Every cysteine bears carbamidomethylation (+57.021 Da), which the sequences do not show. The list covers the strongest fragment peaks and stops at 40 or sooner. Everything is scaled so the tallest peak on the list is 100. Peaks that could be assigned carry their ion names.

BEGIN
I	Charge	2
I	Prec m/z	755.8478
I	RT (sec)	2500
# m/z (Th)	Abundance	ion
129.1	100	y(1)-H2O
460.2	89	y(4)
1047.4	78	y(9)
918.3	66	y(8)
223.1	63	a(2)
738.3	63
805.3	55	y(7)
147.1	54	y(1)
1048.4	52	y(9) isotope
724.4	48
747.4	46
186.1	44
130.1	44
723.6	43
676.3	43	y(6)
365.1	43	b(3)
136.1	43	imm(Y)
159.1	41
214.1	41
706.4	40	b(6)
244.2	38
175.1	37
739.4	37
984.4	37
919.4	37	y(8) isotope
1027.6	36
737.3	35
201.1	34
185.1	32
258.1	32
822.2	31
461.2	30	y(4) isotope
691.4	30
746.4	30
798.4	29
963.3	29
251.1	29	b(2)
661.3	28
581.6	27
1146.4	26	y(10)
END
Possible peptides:
* SYNVEIESEPSEK - 0.99
PTMs: none | Calculated monoisotopic mass: 1509.6835 Da | Matched intensity: 49% | From protein: non-specific serine/threonine protein kinase (A0A913YCT5) | Order taken from the database: S1-Y2, S8-E9, P10-E12

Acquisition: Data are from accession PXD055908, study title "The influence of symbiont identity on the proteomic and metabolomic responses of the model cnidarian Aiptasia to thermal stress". Taxon: Exaiptasia diaphana. Sample conditions: material: host tissue fraction (symbionts removed). Proteolysis was carried out with trypsin. Measured on Orbitrap Fusion Lumos (HCD). The fragment scans are low resolution (about ±0.5 m/z).